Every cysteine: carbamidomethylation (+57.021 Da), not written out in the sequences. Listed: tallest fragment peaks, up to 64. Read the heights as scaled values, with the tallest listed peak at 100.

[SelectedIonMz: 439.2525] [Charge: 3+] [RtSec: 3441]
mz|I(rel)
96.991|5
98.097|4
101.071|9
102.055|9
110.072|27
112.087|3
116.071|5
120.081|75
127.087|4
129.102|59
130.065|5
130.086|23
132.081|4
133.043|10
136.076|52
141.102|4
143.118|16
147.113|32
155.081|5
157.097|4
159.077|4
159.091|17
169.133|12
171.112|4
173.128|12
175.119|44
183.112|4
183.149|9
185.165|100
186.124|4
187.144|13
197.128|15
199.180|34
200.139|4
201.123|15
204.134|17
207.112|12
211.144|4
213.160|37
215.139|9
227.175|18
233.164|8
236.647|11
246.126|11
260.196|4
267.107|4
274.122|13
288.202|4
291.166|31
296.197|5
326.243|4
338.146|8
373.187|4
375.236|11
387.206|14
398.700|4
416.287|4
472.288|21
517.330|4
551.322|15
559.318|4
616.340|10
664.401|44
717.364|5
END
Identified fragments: 175.12 y1 +R | 288.20 y2 +I | 375.24 y3 +S | 472.29 y4 +P | 236.65 y4 2+ | 559.32 y5 +S | 616.34 y6 +G | 227.18 b2 +LI | 387.21 b3 +C | 199.18 a2 | 112.09 imm(R-NH3) | 133.04 imm(C(cam))
Peptide call: LICLVTGSPSIR (99%)
Mods: only the fixed ones
Chemical formula: C57H102N16O17S
Matched intensity: 19%
Cleavages seen: 8 of 11
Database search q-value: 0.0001
Protein match: Aspartate--tRNA ligase, mitochondrial (DARS2, Q6PI48)
Stretches of unproven order: L4-T6
Another precursor seems to contribute: LVLLFSGK/2 at m/z 438.78, with 147.11 y1 | 204.13 y2 | 213.16 b2 | 291.17 y3 | 326.24 b3 | 551.32 y5 | 664.40 y6

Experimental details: Source organism: Homo sapiens. Recorded for this sample: strain: VM-CUB-1; material: cultured cells; genotype: empty vector control; health: urothelial carcinoma; medium: DMEM GlutaMAX with 10% fetal calf serum. Proteins were subjected to digestion with trypsin. Instrument and fragmentation method: Q Exactive, HCD.